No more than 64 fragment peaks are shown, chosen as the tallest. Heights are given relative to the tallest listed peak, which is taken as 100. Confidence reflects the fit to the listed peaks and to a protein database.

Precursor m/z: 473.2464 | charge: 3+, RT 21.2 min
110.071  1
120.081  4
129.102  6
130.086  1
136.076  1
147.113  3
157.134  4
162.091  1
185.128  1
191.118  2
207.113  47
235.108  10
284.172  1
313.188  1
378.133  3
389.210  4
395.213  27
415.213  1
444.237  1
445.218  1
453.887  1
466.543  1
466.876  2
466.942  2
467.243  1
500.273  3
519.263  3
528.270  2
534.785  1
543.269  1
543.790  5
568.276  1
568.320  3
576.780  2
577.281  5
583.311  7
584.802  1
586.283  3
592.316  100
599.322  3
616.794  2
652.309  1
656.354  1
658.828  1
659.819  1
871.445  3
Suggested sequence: SFPSKSQLQMHK
ID confidence: secure, 99%
Calculated mass: 1416.7184 Da
Error: -0.7 ppm
Matched intensity: 81%
Bond coverage: 10 of 11
Observed mass: 1416.717 Da
Ion assignments: 147.113 is y1+, 284.172 is y2+, 415.213 is y3+, 543.269 is y4+, 656.354 is y5+, 871.445 is y7+, 500.273 is y8++, 543.790 is y9++, 592.316 is y10++, 395.213 is y10+++, 444.237 is y11+++, 235.108 is b2+, 129.102 is y1-H2O+, 130.086 is y1-NH3+, 534.785 is y9-H2O++, 583.311 is y10-H2O++, 207.113 is a2+, 467.243 is parent-H2O+++, 313.188 is internal PSK, 110.071 is H immonium, 120.081 is F immonium

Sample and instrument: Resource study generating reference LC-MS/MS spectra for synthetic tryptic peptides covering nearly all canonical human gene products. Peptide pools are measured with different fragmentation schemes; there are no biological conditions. Sample details: run type: standard. Fragment ions were generated by HCD. These are synthetic peptides, not a digest.